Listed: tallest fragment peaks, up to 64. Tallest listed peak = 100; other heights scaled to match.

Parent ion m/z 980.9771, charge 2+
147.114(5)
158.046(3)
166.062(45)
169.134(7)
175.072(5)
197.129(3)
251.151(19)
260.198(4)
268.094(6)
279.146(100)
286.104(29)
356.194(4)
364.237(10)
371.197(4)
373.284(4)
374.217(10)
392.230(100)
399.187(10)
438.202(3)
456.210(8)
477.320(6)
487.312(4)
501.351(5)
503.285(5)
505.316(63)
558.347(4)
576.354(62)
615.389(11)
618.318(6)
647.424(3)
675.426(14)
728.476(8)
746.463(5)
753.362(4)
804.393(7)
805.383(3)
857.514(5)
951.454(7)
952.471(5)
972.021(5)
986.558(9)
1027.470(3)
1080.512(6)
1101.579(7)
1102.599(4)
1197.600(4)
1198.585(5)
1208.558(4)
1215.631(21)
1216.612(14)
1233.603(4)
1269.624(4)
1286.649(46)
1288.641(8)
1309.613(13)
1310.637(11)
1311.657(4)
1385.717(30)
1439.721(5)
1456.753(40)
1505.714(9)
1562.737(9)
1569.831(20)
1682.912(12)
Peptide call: (fo)-EQLGPVTQEFWDNLEK
Confidence: 0.85
Modifications: formylation on the N-terminus
Elemental formula: C88H129N21O30
Monoisotopic mass: 1959.9214 Da
Mass error: +9.3 ppm
Intensity explained: 15%
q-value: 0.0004
Residues whose order the peaks leave open: P5-V6, N13-E15
Identified fragments:
- y1, 147.114
- y4, 503.285
- y5, 618.318
- y6, 804.393
- y7, 951.454
- y8, 1080.512
- y9, 1208.558
- y10, 1309.613
- y12, 1505.714
- y12(2+), 753.362
- y13, 1562.737
- b1, 158.046
- b2, 286.104
- b3, 399.187
- b4, 456.210
- b2-H2O, 268.094
- b4-H2O, 438.202
- a3, 371.197

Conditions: Biological source: Homo sapiens. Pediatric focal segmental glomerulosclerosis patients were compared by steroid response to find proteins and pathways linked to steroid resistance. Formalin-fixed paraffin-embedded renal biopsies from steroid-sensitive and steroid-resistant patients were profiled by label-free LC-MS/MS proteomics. Sample details: material: kidney biopsy, formalin-fixed paraffin-embedded; clinical group: focal segmental glomerulosclerosis (children). Cleaved with trypsin. Fragmentation by HCD; spectra measured on Q Exactive HF.